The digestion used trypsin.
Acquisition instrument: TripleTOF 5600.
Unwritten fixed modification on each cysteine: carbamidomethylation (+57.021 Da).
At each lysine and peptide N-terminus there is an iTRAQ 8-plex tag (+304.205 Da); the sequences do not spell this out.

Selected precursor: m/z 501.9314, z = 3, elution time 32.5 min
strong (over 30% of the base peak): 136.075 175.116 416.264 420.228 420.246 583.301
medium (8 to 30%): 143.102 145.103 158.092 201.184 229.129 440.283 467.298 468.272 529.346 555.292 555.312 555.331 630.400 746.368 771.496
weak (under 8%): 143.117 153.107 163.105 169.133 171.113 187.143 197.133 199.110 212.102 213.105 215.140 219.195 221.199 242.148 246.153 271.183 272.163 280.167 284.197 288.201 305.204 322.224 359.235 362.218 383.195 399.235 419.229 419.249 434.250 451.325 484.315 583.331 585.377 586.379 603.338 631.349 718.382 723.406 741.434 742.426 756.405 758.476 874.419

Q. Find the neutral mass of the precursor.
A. The expression (m/z − 1.00728) × 3 evaluates to 1502.772 Da.

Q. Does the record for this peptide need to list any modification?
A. No, none.

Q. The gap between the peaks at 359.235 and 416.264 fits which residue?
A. Observed difference: 57.029. Matching residue: glycine (G). Residue mass: 57.021.

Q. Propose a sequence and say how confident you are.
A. DYYQTLGLAR - confident, 99%

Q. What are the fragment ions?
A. immonium Y 136.075; b1+ 420.246; y4+ 416.264; b2+ 583.301; y1+ 175.116; y6+ 630.400; y5+ 529.346; y2-NH3+ 229.129; a2+ 555.312; y1-NH3+ 158.092; b3+ 746.368; a3+ 718.382; int(LG) 171.113; y2+ 246.153; y3+ 359.235; int(TLG) 272.163; int(LG-CO) 143.117; int(GLA) 242.148; int(LGL) 284.197; int(TL-CO) 187.143; y4-NH3+ 399.235; y7-NH3+ 741.434; b4+ 874.419; int(TL) 215.140

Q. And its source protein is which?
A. J domain-containing protein (EIF4H, A0ABI8ARW5), residues 4 to 13.

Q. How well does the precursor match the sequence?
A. -20.7 ppm, based on a calculated m/z of 501.9418.

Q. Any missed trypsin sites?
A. Missed sites: 0.

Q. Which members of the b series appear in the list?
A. b1, b2, b3 and b4.